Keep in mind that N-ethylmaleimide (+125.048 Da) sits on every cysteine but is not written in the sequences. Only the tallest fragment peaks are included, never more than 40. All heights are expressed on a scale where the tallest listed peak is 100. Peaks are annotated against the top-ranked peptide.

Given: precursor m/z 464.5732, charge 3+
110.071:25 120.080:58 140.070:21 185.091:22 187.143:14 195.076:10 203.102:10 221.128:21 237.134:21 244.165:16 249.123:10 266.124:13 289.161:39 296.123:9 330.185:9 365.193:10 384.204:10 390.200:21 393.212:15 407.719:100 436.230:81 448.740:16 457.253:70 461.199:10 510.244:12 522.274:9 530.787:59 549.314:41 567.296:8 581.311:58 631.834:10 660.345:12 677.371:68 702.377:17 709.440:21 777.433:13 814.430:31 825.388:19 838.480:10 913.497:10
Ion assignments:
289.161: y3 +GGR
436.230: y4 +F
549.314: y5 +I
677.371: y6 +Q
814.430: y7 +H
407.719: y7++
913.497: y8 +V
457.253: y8++
530.787: y9++ +F
581.311: y10++ +T
631.834: y11++ +T
660.345: y6-NH3
448.740: y8-NH3++
522.274: y9-NH3++
461.199: b4-H2O
825.388: b7-H2O
203.102: a2
221.128: internal-TF-CO
237.134: internal-VH
249.123: internal-TF
266.124: internal-HQ
365.193: internal-VHQ
384.204: internal-FVH
110.071: H immonium
120.080: F immonium
Peptide: ETTFVHQIFGGR (confidence 0.99)
Modifications: none; Theoretical neutral mass: 1390.6993 Da; Error: -1.1 ppm; Cleavages seen: 9 of 11; Order not fixed by the main ion series: G10-R12

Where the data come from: Species in the dataset: Yarrowia lipolytica and Rhodotorula toruloides. Digestion was done with trypsin. Fragmentation technique: HCD.